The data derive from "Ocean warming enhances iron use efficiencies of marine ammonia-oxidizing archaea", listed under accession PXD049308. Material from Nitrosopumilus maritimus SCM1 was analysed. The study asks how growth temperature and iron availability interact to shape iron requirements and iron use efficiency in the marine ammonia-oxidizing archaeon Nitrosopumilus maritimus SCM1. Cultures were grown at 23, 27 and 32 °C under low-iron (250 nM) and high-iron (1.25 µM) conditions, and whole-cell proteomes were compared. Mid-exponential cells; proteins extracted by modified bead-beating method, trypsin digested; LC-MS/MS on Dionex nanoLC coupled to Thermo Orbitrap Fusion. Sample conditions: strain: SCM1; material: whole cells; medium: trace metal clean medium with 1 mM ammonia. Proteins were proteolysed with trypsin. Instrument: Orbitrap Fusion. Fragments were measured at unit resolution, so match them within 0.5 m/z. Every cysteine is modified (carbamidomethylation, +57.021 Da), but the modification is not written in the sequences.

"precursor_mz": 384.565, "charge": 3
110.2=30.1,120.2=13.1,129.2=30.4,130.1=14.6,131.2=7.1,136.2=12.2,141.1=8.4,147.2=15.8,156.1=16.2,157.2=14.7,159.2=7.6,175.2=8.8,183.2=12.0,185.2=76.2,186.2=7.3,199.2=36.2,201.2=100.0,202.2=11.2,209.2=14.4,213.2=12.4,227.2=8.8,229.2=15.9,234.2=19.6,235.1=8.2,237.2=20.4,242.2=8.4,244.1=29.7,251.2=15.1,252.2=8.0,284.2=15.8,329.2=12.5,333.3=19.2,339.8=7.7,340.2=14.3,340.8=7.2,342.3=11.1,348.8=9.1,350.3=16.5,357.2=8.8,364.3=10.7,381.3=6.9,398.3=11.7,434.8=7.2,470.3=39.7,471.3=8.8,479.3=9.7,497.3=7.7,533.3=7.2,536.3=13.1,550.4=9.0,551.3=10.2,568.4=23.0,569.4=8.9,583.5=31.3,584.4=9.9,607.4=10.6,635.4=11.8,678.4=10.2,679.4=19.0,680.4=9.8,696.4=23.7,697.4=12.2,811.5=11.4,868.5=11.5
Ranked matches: {"VIAGDIIHVSK": "99%"}
Mods: none
Formula: C52H90N14O15
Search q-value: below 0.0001
Protein: Biotin--acetyl-CoA-carboxylase ligase (Nmar_0984, A9A3E8)
Location: 325-335
Taxon: Nitrosopumilus maritimus
Order not fixed by the main ion series: V1-I2
What each peak is:
110.2=30.1 Imm-H,120.2=13.1 ?,129.2=30.4 y1-H2O,130.1=14.6 ?,131.2=7.1 ?,136.2=12.2 ?,141.1=8.4 ?,147.2=15.8 y1,156.1=16.2 ?,157.2=14.7 ?,159.2=7.6 ?,175.2=8.8 ?,183.2=12.0 ?,185.2=76.2 a2,186.2=7.3 ?,199.2=36.2 ?,201.2=100.0 ?,202.2=11.2 ?,209.2=14.4 ?,213.2=12.4 b2,227.2=8.8 ?,229.2=15.9 ?,234.2=19.6 y2,235.1=8.2 ?,237.2=20.4 ?,242.2=8.4 ?,244.1=29.7 ?,251.2=15.1 ?,252.2=8.0 ?,284.2=15.8 b3,329.2=12.5 ?,333.3=19.2 y3,339.8=7.7 y6-H2O^2+,340.2=14.3 ?,340.8=7.2 ?,342.3=11.1 ?,348.8=9.1 y6^2+,350.3=16.5 ?,357.2=8.8 ?,364.3=10.7 ?,381.3=6.9 ?,398.3=11.7 ?,434.8=7.2 y8^2+,470.3=39.7 y4,471.3=8.8 y4 iso1,479.3=9.7 ?,497.3=7.7 ?,533.3=7.2 ?,536.3=13.1 ?,550.4=9.0 ?,551.3=10.2 ?,568.4=23.0 ?,569.4=8.9 ?,583.5=31.3 y5,584.4=9.9 y5 iso1,607.4=10.6 ?,635.4=11.8 ?,678.4=10.2 ?,679.4=19.0 ?,680.4=9.8 ?,696.4=23.7 y6,697.4=12.2 y6 iso1,811.5=11.4 y7,868.5=11.5 y8